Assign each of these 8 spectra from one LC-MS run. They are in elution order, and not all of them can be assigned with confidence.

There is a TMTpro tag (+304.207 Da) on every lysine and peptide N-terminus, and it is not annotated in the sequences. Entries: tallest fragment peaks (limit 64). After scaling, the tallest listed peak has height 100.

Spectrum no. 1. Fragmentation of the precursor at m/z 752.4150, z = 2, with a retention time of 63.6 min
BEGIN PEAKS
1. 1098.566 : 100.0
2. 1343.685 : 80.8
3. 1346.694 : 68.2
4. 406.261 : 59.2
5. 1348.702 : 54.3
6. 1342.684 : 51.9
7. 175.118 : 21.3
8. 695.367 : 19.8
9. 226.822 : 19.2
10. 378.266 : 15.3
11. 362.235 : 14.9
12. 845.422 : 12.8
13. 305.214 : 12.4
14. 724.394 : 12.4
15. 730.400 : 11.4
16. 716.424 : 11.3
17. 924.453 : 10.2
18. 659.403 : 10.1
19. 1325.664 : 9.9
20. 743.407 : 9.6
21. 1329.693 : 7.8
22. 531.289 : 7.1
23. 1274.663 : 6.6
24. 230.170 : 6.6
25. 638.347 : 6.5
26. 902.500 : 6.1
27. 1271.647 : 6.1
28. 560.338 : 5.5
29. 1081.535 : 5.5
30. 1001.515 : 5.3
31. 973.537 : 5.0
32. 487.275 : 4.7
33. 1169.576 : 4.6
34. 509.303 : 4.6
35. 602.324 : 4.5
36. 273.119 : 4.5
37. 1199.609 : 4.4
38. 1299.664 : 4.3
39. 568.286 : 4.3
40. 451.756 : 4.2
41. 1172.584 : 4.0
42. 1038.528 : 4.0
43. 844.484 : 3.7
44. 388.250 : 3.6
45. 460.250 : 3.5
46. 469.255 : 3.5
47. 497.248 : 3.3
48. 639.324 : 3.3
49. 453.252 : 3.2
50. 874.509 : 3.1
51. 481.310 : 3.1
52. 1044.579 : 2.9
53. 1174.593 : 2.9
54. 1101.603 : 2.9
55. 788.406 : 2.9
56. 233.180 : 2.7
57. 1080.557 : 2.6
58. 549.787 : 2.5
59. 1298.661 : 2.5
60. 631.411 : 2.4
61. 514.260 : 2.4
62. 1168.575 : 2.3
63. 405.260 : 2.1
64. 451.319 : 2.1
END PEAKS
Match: TPGVGWAAGIDR [99%]
Formula: C61[13C]7H107N17[15N]2O19
Error: -0.8 ppm
Protein: Histidine--tRNA ligase (hisS, P60913)
Precursor neutral mass: 1502.815 Da
Order not fixed by the main ion series: I10-D11
Ion assignments: 175.118 is y1; 273.119 is y2-17; 305.214 is whole tag; 378.266 is a1; 406.261 is b1; 460.250 is y4; 497.248 is PGVGW internal; 514.260 is y5-17; 531.289 is y5; 549.787 is y11(2+); 560.338 is b3; 568.286 is PGVGWA internal; 602.324 is y6; 631.411 is a4; 659.403 is b4; 716.424 is b5; 743.407 is precursor-18(2+); 788.406 is y7; 845.422 is y8; 874.509 is a6; 902.500 is b6; 973.537 is b7; 1001.515 is y10; 1044.579 is b8; 1080.557 is y11-18; 1081.535 is y11-17; 1098.566 is y11; 1101.603 is b9; 1329.693 is b11

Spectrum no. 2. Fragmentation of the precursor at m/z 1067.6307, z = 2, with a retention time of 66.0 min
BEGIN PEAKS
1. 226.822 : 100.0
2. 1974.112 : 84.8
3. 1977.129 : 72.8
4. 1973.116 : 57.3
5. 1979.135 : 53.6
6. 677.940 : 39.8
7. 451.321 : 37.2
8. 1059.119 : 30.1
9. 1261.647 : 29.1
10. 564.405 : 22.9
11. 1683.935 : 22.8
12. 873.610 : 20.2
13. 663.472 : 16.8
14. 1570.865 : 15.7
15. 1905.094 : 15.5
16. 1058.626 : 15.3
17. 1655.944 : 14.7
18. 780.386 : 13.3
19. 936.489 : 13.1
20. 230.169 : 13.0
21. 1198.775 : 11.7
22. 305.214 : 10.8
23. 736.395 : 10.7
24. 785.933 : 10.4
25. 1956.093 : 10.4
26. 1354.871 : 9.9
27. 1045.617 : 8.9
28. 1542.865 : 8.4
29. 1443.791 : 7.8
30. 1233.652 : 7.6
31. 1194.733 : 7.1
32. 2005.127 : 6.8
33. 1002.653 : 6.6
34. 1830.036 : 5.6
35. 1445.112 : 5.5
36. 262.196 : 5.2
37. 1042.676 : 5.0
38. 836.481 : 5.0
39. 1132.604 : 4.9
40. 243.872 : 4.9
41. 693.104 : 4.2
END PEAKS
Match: TGAMDRPVEPIVIK [99%]
Formula: C83[13C]14H166N20[15N]4O26S
Error: -0.4 ppm
Protein: Peptidyl-prolyl cis-trans isomerase (ppiA, Q6MRB4)
Precursor neutral mass: 2133.247 Da
Order not fixed by the main ion series: T1-G2, A3-D5, P7-V8, P10-I11
Ion assignments: 305.214 is whole tag; 451.321 is y1; 564.405 is y2; 663.472 is y3; 677.940 is y9(2+); 736.395 is b11(2+); 780.386 is b5; 785.933 is b12(2+); 836.481 is y12(2+); 873.610 is y5; 936.489 is b6; 1002.653 is y6; 1058.626 is precursor-18(2+); 1059.119 is precursor-17(2+); 1132.604 is b8; 1198.775 is y8; 1233.652 is a9; 1261.647 is b9; 1354.871 is y9; 1542.865 is a12; 1570.865 is b12; 1655.944 is a13; 1683.935 is b13

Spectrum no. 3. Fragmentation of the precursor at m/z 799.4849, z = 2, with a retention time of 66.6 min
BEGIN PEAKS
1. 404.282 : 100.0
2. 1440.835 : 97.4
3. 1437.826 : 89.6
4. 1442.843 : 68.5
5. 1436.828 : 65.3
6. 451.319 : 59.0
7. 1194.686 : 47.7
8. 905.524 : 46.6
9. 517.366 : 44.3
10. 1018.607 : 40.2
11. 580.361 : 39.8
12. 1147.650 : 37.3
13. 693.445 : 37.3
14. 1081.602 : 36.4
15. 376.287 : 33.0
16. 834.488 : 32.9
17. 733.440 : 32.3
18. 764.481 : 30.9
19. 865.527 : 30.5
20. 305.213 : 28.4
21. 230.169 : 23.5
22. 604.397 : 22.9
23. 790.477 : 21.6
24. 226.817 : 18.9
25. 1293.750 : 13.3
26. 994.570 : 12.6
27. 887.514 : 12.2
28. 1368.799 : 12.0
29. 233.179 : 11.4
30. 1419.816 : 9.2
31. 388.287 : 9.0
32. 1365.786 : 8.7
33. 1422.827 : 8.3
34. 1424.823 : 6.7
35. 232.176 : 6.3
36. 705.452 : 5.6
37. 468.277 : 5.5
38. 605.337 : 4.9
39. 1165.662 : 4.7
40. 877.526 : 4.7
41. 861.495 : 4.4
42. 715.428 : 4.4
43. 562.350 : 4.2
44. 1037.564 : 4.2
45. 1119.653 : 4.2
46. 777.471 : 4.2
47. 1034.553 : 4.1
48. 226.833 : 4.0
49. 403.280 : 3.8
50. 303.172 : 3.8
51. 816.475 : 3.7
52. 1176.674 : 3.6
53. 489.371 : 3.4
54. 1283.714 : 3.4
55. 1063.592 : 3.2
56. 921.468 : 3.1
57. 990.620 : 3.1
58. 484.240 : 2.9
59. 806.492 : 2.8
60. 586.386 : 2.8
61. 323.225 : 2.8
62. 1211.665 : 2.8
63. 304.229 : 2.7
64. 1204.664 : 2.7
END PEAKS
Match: VLSETALEK [99%]
Formula: C59[13C]14H126N12[15N]4O22
Error: -2.0 ppm
Protein: Pyruvate dehydrogenase E1 component (ace, Q6MQR6)
Precursor neutral mass: 1596.955 Da
Order not fixed by the main ion series: none
Ion assignments: 305.213 is whole tag; 376.287 is a1; 404.282 is b1; 451.319 is y1; 489.371 is a2; 517.366 is b2; 562.350 is y2-18; 580.361 is y2; 586.386 is b3-18; 604.397 is b3; 693.445 is y3; 715.428 is b4-18; 733.440 is b4; 764.481 is y4; 790.477 is precursor-18(2+); 806.492 is a5; 816.475 is b5-18; 834.488 is b5; 865.527 is y5; 877.526 is a6; 887.514 is b6-18; 905.524 is b6; 994.570 is y6; 1018.607 is b7; 1063.592 is y7-18; 1081.602 is y7; 1119.653 is a8; 1147.650 is b8; 1176.674 is y8-18; 1194.686 is y8

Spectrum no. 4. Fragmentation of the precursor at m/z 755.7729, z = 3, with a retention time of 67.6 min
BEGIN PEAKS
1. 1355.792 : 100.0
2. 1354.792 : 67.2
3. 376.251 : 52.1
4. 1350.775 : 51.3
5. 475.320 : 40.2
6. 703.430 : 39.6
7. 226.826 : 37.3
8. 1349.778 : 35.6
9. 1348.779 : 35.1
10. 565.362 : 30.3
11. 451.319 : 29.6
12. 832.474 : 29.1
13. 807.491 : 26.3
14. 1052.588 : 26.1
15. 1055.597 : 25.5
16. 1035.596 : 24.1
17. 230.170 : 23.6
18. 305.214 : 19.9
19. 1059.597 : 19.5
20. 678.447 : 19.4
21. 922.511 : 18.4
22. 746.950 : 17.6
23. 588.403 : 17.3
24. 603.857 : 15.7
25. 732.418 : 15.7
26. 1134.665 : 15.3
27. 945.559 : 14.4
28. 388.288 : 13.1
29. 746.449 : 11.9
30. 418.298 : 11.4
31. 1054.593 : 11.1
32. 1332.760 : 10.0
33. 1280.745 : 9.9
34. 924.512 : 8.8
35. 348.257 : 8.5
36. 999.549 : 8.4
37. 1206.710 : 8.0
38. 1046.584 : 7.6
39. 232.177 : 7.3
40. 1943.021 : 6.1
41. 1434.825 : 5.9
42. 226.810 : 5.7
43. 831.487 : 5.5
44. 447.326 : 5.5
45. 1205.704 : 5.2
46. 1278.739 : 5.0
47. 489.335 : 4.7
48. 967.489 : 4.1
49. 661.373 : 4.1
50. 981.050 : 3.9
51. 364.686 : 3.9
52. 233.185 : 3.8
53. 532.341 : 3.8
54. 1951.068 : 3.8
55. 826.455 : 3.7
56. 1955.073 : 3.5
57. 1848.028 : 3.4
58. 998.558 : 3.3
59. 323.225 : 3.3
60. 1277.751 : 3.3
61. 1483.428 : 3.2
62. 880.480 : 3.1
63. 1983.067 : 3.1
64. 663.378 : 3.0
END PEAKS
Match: LAGADVIDTAQIKADR [90%]
Formula: C86[13C]14H171N23[15N]4O31
Error: -0.7 ppm
Protein: Transcription elongation factor GreA (greA, Q6ML22)
Precursor neutral mass: 2264.297 Da
Order not fixed by the main ion series: G3-D5, T9-R16
Ion assignments: 305.214 is whole tag; 418.298 is b1; 489.335 is b2; 603.857 is y8(2+); 661.373 is y9(2+); 732.418 is b5; 831.487 is b6; 880.480 is y14-17(2+); 924.512 is y15(2+); 1059.597 is b8; 1206.710 is y8; 1434.825 is y10; 1848.028 is y15
Probable second peptide in the scan: AVLDELNK [z=2] - 451.319 is y1; 475.320 is b2; 565.362 is y2; 588.403 is b3; 678.447 is y3; 703.430 is b4; 807.491 is y4; 832.474 is b5; 922.511 is y5; 945.559 is b6; 1035.596 is y6; 1134.665 is y7

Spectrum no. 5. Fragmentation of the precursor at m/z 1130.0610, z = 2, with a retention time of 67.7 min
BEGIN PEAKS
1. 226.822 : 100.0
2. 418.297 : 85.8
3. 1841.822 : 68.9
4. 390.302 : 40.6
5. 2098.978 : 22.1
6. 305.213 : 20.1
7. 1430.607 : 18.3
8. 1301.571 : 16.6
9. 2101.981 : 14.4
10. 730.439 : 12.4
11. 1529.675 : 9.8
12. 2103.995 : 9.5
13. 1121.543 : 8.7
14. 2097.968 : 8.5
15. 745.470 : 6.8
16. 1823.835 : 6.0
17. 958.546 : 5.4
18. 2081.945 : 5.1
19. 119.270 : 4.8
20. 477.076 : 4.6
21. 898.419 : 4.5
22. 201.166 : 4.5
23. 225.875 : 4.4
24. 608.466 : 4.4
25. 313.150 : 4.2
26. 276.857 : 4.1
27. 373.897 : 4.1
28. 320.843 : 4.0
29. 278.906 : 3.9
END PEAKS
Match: LPSQVEMSANNYNNFAR [90%]
Formula: C91[13C]7H152N26[15N]2O31S
Error: -0.0 ppm
Protein: Uncharacterized protein (Bd3774, Q6MGZ1)
Precursor neutral mass: 2258.107 Da
Order not fixed by the main ion series: P2-Q4, M7-N10, N11-R17
Ion assignments: 305.213 is whole tag; 313.150 is PSQ internal; 390.302 is a1; 418.297 is b1; 730.439 is b4; 898.419 is y7; 958.546 is b6; 1121.543 is precursor-17(2+); 1301.571 is y11; 1430.607 is y12; 1529.675 is y13; 1841.822 is y16

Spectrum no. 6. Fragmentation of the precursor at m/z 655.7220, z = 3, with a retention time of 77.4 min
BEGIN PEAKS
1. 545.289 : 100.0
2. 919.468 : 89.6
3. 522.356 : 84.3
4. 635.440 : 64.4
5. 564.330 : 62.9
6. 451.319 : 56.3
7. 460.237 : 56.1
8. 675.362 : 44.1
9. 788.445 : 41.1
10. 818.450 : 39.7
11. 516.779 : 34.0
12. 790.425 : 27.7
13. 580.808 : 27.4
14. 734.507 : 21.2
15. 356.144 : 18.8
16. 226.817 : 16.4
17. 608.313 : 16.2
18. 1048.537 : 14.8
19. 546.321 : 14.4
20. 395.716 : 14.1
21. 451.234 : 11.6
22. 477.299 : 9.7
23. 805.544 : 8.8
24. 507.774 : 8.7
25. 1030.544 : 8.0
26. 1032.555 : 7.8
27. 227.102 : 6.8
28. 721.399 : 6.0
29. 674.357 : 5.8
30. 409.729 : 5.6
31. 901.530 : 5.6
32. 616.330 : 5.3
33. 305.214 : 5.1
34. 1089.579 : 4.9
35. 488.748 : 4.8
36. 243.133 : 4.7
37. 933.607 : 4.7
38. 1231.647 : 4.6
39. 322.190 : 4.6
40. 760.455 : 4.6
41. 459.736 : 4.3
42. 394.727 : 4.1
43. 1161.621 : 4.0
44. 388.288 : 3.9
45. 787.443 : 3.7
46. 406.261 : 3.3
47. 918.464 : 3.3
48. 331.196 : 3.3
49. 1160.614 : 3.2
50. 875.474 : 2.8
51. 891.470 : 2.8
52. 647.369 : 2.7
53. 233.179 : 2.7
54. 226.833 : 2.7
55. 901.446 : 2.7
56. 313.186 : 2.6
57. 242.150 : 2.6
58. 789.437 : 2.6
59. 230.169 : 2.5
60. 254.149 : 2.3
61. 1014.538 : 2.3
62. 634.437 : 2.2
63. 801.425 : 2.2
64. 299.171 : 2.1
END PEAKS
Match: TASPEEIGAAVLAK [99%]
Formula: C75[13C]14H151N17[15N]4O27
Error: +0.1 ppm
Protein: Chaperone protein DnaK (dnaK, Q6MNF8)
Precursor neutral mass: 1964.144 Da
Order not fixed by the main ion series: P4-E5
Ion assignments: 227.102 is PE internal; 242.150 is IGA internal; 243.133 is EI internal; 299.171 is GAAV internal; 305.214 is whole tag; 313.186 is IGAA internal; 356.144 is PEE internal; 406.261 is b1; 451.319 is y1; 477.299 is b2; 522.356 is y2; 546.321 is b3-18; 564.330 is b3; 635.440 is y3; 734.507 is y4; 790.425 is b5; 805.544 is y5; 891.470 is a6; 919.468 is b6; 933.607 is y7; 1014.538 is b7-18; 1032.555 is b7; 1089.579 is b8; 1160.614 is b9; 1161.621 is b9 iso1; 1231.647 is b10

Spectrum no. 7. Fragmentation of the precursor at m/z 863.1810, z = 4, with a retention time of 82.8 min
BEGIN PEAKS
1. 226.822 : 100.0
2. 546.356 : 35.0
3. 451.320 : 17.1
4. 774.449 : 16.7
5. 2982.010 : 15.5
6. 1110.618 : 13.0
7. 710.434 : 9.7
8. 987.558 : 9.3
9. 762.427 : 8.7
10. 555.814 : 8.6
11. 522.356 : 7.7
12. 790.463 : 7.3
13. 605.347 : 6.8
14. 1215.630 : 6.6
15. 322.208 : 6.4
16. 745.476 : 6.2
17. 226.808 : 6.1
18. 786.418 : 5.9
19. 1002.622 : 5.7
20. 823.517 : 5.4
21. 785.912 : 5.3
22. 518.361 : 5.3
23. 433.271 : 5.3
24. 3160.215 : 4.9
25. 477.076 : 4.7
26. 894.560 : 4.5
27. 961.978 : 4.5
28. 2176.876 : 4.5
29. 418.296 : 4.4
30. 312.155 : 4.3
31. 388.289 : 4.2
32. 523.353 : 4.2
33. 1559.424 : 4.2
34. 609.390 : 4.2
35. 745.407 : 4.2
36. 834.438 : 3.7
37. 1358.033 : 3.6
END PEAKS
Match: AGIPMVNPVDDDGM[Oxidation]FTMEVPDYAGKR [80%]; AGIPMVNPVDDDGMFTM[Oxidation]EVPDYAGKR [10%]
The peaks do not settle the modification site.
Protein: Isoleucine--tRNA ligase (ileS, Q6MKX0)
Precursor neutral mass: 3448.695 Da
Ion assignments, assuming the first: 312.155 is PVD internal; 433.271 is b2; 518.361 is a3; 546.356 is b3; 555.814 is y7(2+); 605.347 is y8(2+); 774.449 is b5; 785.912 is y11(2+); 786.418 is y11(2+) iso1; 987.558 is b7; 1110.618 is y7

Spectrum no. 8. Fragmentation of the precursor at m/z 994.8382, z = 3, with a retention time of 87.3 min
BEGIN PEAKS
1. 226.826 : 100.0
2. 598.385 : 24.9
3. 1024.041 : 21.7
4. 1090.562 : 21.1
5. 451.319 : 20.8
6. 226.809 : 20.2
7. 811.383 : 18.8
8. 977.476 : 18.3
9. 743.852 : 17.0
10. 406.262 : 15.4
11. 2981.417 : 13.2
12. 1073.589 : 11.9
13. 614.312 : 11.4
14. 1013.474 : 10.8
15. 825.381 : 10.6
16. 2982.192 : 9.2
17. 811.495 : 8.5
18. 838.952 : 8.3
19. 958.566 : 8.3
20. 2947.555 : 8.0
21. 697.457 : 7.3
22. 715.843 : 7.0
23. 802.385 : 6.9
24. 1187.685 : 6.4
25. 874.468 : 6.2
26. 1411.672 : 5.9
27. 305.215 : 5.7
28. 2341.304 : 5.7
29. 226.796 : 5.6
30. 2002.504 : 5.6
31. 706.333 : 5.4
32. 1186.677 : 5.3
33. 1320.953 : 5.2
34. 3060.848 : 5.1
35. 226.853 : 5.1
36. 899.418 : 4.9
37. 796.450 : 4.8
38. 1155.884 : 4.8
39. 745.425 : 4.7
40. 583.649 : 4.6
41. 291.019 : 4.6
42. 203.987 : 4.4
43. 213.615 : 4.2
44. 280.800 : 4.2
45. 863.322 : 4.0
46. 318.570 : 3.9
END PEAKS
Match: TPSEEELHSDGYFLDFNVFK [50%]; TPSEEELHSDGYFIDFNVFK [50%]
I/L variants: identical fragment masses.
Precursor neutral mass: 2981.493 Da
Ion assignments, assuming the first: 305.215 is whole tag; 406.262 is b1; 451.319 is y1; 598.385 is y2; 614.312 is b8(2+); 697.457 is y3; 706.333 is b10-18(2+); 743.852 is b11(2+); 811.495 is y4; 825.381 is b12(2+); 958.566 is y5; 977.476 is b6; 1073.589 is y6; 1090.562 is b7; 1186.677 is y7; 1187.685 is y7 iso1; 1411.672 is b10-18

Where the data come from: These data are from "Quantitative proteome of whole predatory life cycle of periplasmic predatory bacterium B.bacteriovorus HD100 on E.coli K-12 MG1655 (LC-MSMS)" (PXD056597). Source species: Bdellovibrio bacteriovorus HD100. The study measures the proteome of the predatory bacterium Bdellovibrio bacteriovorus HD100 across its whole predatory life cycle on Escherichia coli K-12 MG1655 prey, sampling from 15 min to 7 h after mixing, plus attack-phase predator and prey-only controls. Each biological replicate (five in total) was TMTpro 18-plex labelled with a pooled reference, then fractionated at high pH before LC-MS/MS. The sample: strain: HD100 and K-12 MG1655; material: cell pellet; genotype: wild type; medium: Ca/HEPES buffer. Protease for the digest: trypsin. The measurements were made on Orbitrap Fusion Lumos.